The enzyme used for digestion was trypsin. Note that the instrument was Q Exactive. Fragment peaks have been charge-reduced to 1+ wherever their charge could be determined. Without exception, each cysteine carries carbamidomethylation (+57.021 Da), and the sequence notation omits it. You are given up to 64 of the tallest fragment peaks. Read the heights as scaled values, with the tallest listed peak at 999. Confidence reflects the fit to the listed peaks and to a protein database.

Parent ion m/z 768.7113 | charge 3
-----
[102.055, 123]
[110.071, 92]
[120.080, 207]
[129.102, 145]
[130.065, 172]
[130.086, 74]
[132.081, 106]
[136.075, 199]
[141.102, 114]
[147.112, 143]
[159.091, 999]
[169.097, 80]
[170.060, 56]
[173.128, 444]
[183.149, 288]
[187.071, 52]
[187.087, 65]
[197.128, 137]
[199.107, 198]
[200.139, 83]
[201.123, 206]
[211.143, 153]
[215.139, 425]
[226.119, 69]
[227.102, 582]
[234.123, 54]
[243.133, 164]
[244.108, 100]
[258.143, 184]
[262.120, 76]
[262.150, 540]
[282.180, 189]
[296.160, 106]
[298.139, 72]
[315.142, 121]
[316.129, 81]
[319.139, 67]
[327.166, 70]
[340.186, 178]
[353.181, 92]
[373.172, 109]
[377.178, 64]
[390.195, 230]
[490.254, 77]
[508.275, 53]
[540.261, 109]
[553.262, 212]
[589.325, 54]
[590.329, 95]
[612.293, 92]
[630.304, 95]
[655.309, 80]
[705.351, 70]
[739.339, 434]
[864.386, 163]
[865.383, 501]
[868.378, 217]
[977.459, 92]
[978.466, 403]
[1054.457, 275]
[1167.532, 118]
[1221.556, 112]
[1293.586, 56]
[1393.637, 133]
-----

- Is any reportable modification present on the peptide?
  Negative.

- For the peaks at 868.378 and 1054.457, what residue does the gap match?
  The match is tryptophan (W): gap 186.079, residue mass 186.079.

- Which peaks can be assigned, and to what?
  * 147.112 = y1
* 390.195 = y3
* 553.262 = y4
* 739.339 = y5
* 868.378 = y6
* 1054.457 = y7
* 1167.532 = y8
* 1393.637 = y10
* 201.123 = b2
* 258.143 = b3
* 630.304 = b7
* 129.102 = y1-H2O
* 130.086 = y1-NH3
* 130.065 = y2-NH3++
* 373.172 = y3-NH3
* 187.087 = y3-NH3++
* 327.166 = b4-H2O
* 612.293 = b7-H2O
* 173.128 = a2
* 282.180 = int. PIA
* 298.139 = int. APE
* 340.186 = int. EPI
* 508.275 = int. PIAPE
* 655.309 = int. PEIWE
* 102.055 = immonium E
* 136.075 = immonium Y
* 159.091 = immonium W

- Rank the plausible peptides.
  SLGSVGEPIAPEIWEWYNEK
P(correct): 99%

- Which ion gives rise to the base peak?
  It is immonium W at m/z 159.091: the immonium ion of tryptophan.

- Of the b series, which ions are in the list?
  b2, b3 and b7.

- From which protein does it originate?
  Acetyl-coenzyme A synthetase (DASC09_062050, A0AAV5QWG8, Saccharomycopsis crataegensis), residues 394 to 413.